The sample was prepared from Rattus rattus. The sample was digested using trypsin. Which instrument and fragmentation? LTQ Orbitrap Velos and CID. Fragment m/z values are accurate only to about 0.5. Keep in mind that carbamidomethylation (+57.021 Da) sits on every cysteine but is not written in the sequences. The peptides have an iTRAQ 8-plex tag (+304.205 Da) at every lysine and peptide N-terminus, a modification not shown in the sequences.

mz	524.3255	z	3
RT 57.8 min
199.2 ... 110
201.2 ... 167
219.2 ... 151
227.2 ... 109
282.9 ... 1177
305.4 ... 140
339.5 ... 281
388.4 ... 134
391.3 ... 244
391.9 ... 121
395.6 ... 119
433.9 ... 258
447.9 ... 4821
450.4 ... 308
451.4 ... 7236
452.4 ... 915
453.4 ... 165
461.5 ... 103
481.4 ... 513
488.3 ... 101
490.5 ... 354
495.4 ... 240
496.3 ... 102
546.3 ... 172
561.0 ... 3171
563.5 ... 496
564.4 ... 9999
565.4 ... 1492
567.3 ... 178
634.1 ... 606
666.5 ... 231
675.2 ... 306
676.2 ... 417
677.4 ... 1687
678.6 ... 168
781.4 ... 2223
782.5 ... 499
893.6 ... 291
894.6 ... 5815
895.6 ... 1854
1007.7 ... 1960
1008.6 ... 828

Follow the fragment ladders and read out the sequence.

Neutral mass 1569.955 Da (precursor m/z 524.3255, 3+).

y series, C-terminal end first, starting from the mass of water plus a proton (19.018):
y1 451.4: +432.4 = K(+304.21)
y2 564.4: +113.0 = L/I
y3 677.4: +113.0 = L/I
Step from the final y ion to the whole peptide (MH+): 893.6 = a gap, not read here

Start at 1.007 (a proton) and follow the b series from the N-terminus:
b2 567.3: +566.3 = a gap (could be D + F, or D + M(+15.99), or M + M, or V + Y, after taking off the terminal +304.21, in either order)
b3 666.5: +99.2 = V
b4 781.4: +114.9 = D
b5 894.6: +113.2 = L/I
b6 1007.7: +113.1 = L/I
From the last b ion up to MH+ less water: 545.3 = a gap (could be K(+304.21) + L/I, in either order)

From these steps alone: {566.3}VDLLLK. I and L are not distinguished.

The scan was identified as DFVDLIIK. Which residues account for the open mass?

566.3: [+304.2054]-DF, 566.301 by calculation
Whole peptide: calculated 1569.959 Da, measured 1569.955.

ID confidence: secure, 99%
Ions assigned: 282.9 = y2++, 339.5 = y3++, 391.3 = b4++, 447.9 = b5++, 451.4 = y1, 452.4 = y1 13C, 495.4 = b6-H2O++, 561.0 = b7++, 564.4 = y2, 565.4 = y2 13C, 567.3 = b2, 666.5 = b3, 677.4 = y3, 781.4 = b4, 782.5 = b4 13C, 894.6 = b5, 895.6 = b5 13C, 1007.7 = b6, 1008.6 = b6 13C